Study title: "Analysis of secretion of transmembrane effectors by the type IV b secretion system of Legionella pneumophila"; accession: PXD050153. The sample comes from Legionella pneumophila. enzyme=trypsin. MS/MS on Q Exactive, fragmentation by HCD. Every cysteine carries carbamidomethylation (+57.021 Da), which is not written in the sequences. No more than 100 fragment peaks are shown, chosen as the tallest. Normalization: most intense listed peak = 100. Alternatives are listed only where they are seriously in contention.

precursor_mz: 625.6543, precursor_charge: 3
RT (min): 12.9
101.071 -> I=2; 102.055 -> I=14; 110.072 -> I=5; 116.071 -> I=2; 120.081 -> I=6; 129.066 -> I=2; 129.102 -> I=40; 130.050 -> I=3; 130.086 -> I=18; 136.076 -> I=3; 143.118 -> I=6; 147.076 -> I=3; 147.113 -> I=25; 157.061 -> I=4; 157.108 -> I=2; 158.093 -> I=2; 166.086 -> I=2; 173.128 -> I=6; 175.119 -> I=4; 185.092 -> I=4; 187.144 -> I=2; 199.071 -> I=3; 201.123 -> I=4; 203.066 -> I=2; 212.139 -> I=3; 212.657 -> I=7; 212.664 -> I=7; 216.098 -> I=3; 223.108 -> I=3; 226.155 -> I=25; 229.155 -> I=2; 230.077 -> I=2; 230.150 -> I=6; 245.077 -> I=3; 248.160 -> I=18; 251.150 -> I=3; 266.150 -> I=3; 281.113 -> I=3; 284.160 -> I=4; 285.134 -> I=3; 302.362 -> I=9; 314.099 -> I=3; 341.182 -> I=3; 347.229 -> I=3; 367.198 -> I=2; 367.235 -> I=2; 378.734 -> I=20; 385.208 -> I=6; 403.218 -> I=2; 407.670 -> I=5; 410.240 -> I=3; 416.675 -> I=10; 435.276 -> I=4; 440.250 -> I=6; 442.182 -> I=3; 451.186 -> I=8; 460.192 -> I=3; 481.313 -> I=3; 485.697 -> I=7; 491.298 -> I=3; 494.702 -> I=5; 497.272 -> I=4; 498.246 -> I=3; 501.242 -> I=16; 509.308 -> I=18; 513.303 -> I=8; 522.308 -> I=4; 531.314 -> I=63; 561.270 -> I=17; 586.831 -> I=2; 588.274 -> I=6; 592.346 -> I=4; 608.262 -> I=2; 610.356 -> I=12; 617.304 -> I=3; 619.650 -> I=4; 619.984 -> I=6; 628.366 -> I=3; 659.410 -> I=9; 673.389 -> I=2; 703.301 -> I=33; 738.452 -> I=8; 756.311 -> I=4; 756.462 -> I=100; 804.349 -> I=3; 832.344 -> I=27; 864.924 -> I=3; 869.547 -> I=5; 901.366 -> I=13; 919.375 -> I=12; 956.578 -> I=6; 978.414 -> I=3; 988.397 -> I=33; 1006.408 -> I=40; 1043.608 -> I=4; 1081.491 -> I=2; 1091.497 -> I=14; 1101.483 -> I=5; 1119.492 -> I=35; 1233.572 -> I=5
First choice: RQTDSDESSLPKPSVTK 99%
Modified residues: none
Theoretical neutral mass: 1873.9381 Da
Precursor error: +1.6 ppm
Matched intensity: 81%
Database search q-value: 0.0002
Cleavage: one end was not made by the enzyme
Fragment matches: {"y7": 756.462, "y5": 531.314, "b9": 1006.408, "y1-H2O": 129.102, "b10": 1119.492, "b6": 703.301, "b9-H2O": 988.397, "b7": 832.344, "int. PK": 226.155, "y1": 147.113, "y7++": 378.734, "int. PKPSV": 509.308, "y1-NH3": 130.086, "y2": 248.160, "b4": 501.242, "a10": 1091.497, "immonium E": 102.055, "b8-H2O": 901.366, "b8": 919.375, "int. PKPSVT": 610.356, "b7++": 416.675, "y6": 659.410, "y5-H2O": 513.303, "b8-H2O++": 451.186, "y7-H2O": 738.452, "y9": 956.578, "y2-H2O": 230.150, "int. SL-CO": 173.128, "int. SSLP": 385.208, "b5": 588.274, "precursor-NH3+++": 619.984, "y8": 869.547, "b10-H2O": 1101.483, "b9-H2O++": 494.702, "b7-H2O++": 407.670, "int. SL": 201.123, "int. PS": 185.092, "y10": 1043.608, "precursor-H2O+++": 619.650, "y10++": 522.308, "int. PSV": 284.160, "y8++": 435.276, "int. DE": 245.077, "int. PSV-H2O": 266.150, "b8++": 460.192, "y3": 347.229, "a9": 978.414, "b16++": 864.924, "int. PKPS": 410.240, "a7": 804.349, "immonium Q": 101.071, "int. DS": 203.066, "y11++": 586.831, "y2-NH3++": 116.071}